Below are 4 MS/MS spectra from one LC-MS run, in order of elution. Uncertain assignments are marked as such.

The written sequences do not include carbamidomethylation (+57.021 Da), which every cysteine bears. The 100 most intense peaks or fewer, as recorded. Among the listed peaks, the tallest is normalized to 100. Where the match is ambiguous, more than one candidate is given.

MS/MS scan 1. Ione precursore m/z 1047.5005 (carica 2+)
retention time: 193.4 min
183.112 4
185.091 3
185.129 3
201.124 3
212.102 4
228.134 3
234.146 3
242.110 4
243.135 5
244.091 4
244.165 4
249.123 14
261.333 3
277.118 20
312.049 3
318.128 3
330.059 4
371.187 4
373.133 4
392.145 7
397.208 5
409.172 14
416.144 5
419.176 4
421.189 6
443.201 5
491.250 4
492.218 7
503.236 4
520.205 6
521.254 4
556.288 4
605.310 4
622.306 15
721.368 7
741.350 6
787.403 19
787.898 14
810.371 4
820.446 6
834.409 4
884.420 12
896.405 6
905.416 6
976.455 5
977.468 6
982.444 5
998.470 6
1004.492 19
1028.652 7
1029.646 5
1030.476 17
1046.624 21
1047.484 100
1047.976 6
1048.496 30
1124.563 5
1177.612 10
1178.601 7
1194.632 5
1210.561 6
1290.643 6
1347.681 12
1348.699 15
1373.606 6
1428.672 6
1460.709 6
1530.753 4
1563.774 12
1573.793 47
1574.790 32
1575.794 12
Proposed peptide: FEDQPEGIDLEVVTESTGK as its M+1 isotope
Assignment confidence: 0.90
Calculated mass: 2091.9848 Da | Intensity explained: 36% | Backbone bonds with an ion: 9 of 18 | Stretches of unproven order: F1-E2, P5-E6, G7-I8, D9-E11, E15-K19
Peak assignments:
521.254  y5
622.306  y6
721.368  y7
820.446  y8
1177.612  y11
1347.681  y13
1573.793  y15
787.403  y15(2+)
277.118  b2
392.145  b3
520.205  b4
503.236  y5-H2O
249.123  a2
318.128  int TES
373.133  int EDQ
397.208  int PEGI
419.176  int TEST
787.898  y15(2+) iso1
1574.790  y15 iso1
1575.794  y15 iso2

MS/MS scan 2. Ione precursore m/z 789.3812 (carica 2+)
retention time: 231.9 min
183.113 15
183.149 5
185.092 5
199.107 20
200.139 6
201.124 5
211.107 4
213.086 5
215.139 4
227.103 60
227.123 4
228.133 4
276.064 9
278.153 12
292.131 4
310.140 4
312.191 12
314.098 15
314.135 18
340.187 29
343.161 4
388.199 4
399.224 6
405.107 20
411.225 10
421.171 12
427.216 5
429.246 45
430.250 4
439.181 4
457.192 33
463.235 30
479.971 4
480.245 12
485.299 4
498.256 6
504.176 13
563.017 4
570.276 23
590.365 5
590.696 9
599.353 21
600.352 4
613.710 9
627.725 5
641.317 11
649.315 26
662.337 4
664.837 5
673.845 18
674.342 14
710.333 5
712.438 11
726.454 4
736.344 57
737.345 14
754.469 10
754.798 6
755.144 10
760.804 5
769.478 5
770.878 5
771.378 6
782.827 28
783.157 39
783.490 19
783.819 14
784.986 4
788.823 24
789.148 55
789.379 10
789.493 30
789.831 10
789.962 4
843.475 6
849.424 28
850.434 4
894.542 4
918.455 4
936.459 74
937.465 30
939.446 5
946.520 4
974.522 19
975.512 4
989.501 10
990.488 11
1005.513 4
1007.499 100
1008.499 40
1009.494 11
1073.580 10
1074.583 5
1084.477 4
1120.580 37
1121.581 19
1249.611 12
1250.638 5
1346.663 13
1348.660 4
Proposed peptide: (+43.01)-TSPEIASLSWGQMK
Assignment confidence: 0.99
Calculated mass: 1576.7555 Da | Intensity explained: 45% | Backbone bonds with an ion: 10 of 13 | Stretches of unproven order: T1-S2, G11-Q12, M13-K14
Peak assignments:
278.153  y2
463.235  y4
649.315  y5
736.344  y6
849.424  y7
936.459  y8
1007.499  y9
1120.580  y10
1249.611  y11
1346.663  y12
673.845  y12(2+)
388.199  y3-H2O
918.455  y8-H2O
989.501  y9-H2O
990.488  y9-NH3
664.837  y12-H2O(2+)
789.379  precursor(2+)
314.135  int SPE
340.187  int PEI
411.225  int PEIA
427.216  int SPEI
498.256  int PEIAS
674.342  y12(2+) iso1
737.345  y6 iso1
850.434  y7 iso1
937.465  y8 iso1
1008.499  y9 iso1
1009.494  y9 iso2
1121.581  y10 iso1

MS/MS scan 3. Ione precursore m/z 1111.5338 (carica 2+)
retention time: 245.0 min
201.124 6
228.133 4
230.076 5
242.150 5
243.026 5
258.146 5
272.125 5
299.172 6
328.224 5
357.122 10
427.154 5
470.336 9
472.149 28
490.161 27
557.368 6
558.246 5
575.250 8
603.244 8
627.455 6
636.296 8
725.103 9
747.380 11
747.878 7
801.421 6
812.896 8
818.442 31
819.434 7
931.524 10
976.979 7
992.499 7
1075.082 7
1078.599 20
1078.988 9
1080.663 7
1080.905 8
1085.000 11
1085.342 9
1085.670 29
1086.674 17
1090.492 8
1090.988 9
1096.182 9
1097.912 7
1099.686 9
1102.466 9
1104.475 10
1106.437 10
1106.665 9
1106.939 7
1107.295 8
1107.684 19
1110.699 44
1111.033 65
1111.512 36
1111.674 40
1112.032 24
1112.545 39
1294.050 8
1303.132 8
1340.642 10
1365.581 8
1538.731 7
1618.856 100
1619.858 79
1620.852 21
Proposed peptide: EMNDLPDTQVFICTSPLLK as its M+1 isotope
Assignment confidence: 0.90
Calculated mass: 2220.0806 Da | Intensity explained: 38% | Backbone bonds with an ion: 7 of 18 | Stretches of unproven order: E1-D4, P6-V10, C13-T14, P16-K19
Peak assignments:
470.336  y4
557.368  y5
818.442  y7
931.524  y8
1078.599  y9
1618.856  y14
490.161  b4
603.244  b5
801.421  y7-NH3
357.122  b3-H2O
472.149  b4-H2O
575.250  a5
228.133  int QV
230.076  int ND
1619.858  y14 iso1
1620.852  y14 iso2

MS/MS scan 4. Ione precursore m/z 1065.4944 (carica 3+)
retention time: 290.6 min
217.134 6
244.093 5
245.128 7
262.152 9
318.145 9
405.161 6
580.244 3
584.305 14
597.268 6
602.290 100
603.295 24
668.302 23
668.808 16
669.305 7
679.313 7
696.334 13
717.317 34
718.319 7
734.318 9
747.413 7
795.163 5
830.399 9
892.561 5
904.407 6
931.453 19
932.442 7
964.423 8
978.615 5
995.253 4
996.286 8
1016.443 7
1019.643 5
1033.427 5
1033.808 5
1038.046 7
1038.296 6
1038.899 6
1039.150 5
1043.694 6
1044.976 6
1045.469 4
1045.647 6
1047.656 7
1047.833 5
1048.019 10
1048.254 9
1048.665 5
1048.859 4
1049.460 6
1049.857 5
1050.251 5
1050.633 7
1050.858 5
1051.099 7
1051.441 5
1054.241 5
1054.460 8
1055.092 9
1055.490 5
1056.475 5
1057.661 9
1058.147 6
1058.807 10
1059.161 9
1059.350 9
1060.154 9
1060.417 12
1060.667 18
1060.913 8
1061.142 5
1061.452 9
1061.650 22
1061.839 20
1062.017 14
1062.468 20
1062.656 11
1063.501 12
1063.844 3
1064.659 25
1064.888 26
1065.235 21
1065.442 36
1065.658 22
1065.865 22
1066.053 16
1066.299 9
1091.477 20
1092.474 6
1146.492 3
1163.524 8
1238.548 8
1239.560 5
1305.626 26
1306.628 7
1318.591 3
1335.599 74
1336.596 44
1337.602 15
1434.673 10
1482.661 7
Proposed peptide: STFFNVLTNSQASAENFPFCTIDPNESR as its M+1 isotope
Assignment confidence: 0.70
Alternative assignments: STFFNVLTN(+0.98)SQASAENFPFCTIDPNESR, 0.10; STFFNVLTNSQ(+0.98)ASAENFPFCTIDPNESR, 0.05; STFFNVLTNSQASAEN(+0.98)FPFCTIDPNESR, 0.05
Peak assignments under the best match:
262.152  y2
602.290  y5
717.317  y6
830.399  y7
931.453  y8
1091.477  y9
1238.548  y10
1335.599  y11
668.302  y11(2+)
1482.661  y12
597.268  b5
696.334  b6
318.145  b3-H2O
580.244  b5-NH3
679.313  b6-NH3
1059.161  precursor-H2O(3+)
217.134  int FP-CO
244.093  int EN
245.128  int FP
405.161  int PFC
734.318  int PFCTID
603.295  y5 iso1
668.808  y11(2+) iso1
669.305  y11(2+) iso2
718.319  y6 iso1
1092.474  y9 iso1
1239.560  y10 iso1
1336.596  y11 iso1
1337.602  y11 iso2

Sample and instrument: The sample comes from Homo sapiens. The sample: material: cell lysate tryptic digest; method: 1D RP UHPLC-MS/MS, 360 min gradient. The digestion used trypsin. Precursors were fragmented using HCD.